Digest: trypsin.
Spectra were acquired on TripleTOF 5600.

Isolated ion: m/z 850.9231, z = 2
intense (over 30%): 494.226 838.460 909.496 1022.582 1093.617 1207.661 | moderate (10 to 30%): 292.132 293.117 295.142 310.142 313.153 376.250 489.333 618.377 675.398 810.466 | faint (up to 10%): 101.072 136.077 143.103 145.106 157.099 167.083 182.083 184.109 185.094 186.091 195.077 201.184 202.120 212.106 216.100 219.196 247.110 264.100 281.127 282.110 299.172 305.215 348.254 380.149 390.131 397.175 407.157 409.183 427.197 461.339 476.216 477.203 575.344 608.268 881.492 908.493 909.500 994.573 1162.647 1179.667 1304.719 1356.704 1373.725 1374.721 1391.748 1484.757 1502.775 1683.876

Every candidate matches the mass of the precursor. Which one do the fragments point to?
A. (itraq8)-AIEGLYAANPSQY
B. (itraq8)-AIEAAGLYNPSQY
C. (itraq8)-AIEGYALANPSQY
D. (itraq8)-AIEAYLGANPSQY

Candidate C: (itraq8)-AIEGYALANPSQY. Matched b and y ion counts: 14 for A, 12 for B, 16 for C and 13 for D.

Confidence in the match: 0.99
Fragment annotation: 101.072 -> Q immonium, 136.077 -> Y immonium, 157.099 -> internal-PS-CO, 167.083 -> internal-PS-H2O, 182.083 -> y1, 184.109 -> internal-NP-CO, 185.094 -> internal-PS, 186.091 -> internal-AN, 212.106 -> internal-NP, 216.100 -> internal-SQ, 292.132 -> y2-H2O, 293.117 -> y2-NH3, 295.142 -> internal-PSQ-H2O, 299.172 -> internal-LAN, 305.215 -> tag ion, 310.142 -> y2, 313.153 -> internal-PSQ, 348.254 -> a1, 376.250 -> b1, 380.149 -> y3-NH3, 397.175 -> y3, 427.197 -> internal-NPSQ, 461.339 -> a2, 476.216 -> y4-H2O, 477.203 -> y4-NH3, 489.333 -> b2, 494.226 -> y4, 608.268 -> y5, 618.377 -> b3, 675.398 -> b4, 810.466 -> a5, 838.460 -> b5, 881.492 -> a6, 909.500 -> b6, 1022.582 -> b7, 1093.617 -> b8, 1179.667 -> a9, 1207.661 -> b9, 1304.719 -> b10, 1373.725 -> b11-H2O, 1374.721 -> b11-NH3, 1391.748 -> b11, 1502.775 -> b12-NH3